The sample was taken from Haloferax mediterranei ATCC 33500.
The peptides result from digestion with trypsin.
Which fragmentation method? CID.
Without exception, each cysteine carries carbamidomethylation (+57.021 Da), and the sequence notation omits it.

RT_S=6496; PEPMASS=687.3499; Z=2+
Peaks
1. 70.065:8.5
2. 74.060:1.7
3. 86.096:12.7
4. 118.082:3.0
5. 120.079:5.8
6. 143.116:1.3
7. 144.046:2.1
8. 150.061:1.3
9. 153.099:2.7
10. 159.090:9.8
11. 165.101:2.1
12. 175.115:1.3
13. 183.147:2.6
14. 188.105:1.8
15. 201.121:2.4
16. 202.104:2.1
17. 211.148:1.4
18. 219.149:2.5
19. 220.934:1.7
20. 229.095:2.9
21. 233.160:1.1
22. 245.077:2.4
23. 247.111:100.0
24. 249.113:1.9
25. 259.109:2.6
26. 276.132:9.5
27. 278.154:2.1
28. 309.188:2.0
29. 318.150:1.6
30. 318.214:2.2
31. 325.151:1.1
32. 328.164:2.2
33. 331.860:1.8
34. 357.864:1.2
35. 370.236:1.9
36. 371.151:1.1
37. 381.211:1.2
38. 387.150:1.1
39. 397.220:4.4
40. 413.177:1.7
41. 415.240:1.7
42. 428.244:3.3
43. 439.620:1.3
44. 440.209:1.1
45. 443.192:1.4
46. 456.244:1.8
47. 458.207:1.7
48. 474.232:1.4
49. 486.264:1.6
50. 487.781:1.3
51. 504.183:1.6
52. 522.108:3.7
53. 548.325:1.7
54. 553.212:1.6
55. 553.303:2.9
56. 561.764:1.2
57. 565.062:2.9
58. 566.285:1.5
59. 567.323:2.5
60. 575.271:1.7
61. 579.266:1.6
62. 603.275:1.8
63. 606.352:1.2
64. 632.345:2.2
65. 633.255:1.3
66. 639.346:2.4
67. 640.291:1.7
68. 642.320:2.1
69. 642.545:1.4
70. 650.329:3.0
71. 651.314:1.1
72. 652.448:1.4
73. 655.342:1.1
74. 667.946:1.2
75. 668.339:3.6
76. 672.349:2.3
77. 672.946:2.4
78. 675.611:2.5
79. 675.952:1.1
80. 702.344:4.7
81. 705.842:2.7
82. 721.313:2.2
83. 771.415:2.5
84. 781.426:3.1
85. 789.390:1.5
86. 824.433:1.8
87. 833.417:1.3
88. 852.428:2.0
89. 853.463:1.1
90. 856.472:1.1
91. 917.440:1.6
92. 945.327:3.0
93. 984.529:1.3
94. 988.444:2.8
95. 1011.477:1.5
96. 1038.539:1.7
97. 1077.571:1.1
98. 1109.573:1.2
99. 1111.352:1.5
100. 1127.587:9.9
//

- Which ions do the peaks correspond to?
  247.111 (y2) | 86.096 (L/I immonium) | 1127.587 (b10) | 159.090 (W immonium) | 276.132 (b2) | 70.065 (P immonium) | 120.079 (F immonium) | 702.344 (y7) | 397.220 (int PIW) | 668.339 (int PIWVGD) | 259.109 (b2-NH3) | 771.415 (b6) | 672.349 (b5) | 603.275 (y6) | 1038.539 (b9-H2O) | 318.150 (y3) | 486.264 (b4) | 150.061 (y1) | 1109.573 (b10-H2O)

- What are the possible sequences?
  FQPIWVGDLAPM (prob. 99%)

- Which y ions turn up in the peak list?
  y1, y2, y3, y6 and y7.

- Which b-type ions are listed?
  b2, b4, b5, b6 and b10.

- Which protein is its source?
  Complex I NDUFA9 subunit family protein (HFX_2262, I3R6U0), residues 185 to 196.